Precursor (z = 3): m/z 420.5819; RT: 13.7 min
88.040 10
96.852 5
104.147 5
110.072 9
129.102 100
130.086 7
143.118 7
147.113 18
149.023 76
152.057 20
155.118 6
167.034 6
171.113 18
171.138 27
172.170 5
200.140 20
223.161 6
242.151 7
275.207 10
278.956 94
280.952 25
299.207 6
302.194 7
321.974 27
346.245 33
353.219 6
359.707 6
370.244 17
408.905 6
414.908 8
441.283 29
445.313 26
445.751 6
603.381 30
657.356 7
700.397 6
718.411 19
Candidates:
#1 KAVAATN[+0.9840]GTVAKK (firm, 99%)
Molecular formula: C54H98N16O18 | Monoisotopic mass: 1258.7245 Da | Share of listed intensity explained: 52% | Bond coverage: 10 of 12 | Observed mass: 1258.724 Da | Stretches of unproven order: K1-A2, G8-T9
Ions assigned: y1 = 147.113 | y2 = 275.207 | y3 = 346.245 | y4 = 445.313 | y4++ = 223.161 | y6 = 603.381 | y6++ = 302.194 | y7 = 718.411 | y7++ = 359.707 | y9++ = 445.751 | b2 = 200.140 | b3 = 299.207 | b4 = 370.244 | b5 = 441.283 | b7 = 657.356 | y1-H2O = 129.102 | y1-NH3 = 130.086 | y7-H2O = 700.397 | b4-NH3 = 353.219 | parent-NH3+++ = 414.908 | int. AVA = 242.151

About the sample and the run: Organism: Arabidopsis thaliana. Conditions of this sample: strain: Col-0; material: flower buds. The protein sample was treated with trypsin for digestion. The instrument was Q Exactive.